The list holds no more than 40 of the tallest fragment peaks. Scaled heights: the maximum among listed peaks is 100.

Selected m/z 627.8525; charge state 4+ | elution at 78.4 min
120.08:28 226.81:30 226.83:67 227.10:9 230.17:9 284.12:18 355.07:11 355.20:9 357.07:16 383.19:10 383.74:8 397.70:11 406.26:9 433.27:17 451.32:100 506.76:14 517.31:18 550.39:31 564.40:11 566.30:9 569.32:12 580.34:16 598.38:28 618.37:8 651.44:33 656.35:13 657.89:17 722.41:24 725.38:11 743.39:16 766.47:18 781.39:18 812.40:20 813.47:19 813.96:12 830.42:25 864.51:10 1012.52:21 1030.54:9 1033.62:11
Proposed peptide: [TMTpro]-TYSSSLSFAGVAPEGVTVK[TMTpro]
Probability correct: 0.99
Mods: a TMTpro tag on the N-terminus and a TMTpro tag on K19 | Molecular formula: C101[13C]14H184N22[15N]4O35 | Calculated monoisotopic mass: 2507.3769 Da | Precursor error: +1.6 ppm | Explained intensity: 53% | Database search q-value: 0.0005 | Neutral mass: 2507.381 Da | Order not shown by the fragments: L6-S7, F8-A12, P13-V16
Peak labels: immonium F = 120.08, int. PE = 227.10, int. PEG = 284.12, int. PEGV = 383.19, b1 = 406.26, y1 = 451.32, y7^2+ = 517.31, y2 = 550.39, b2 = 569.32, y3 = 651.44, b3 = 656.35, y11-17^2+ = 657.89, b4-18 = 725.38, b4 = 743.39, b5-18 = 812.40, b5 = 830.42, b7-18 = 1012.52, b7 = 1030.54, y7 = 1033.62

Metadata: Sample species: Bdellovibrio bacteriovorus HD100. Recorded for this sample: strain: HD100 and K-12 MG1655; material: cell pellet; genotype: wild type; medium: Ca/HEPES buffer. The proteins underwent trypsin digestion. Data acquired on Orbitrap Fusion Lumos.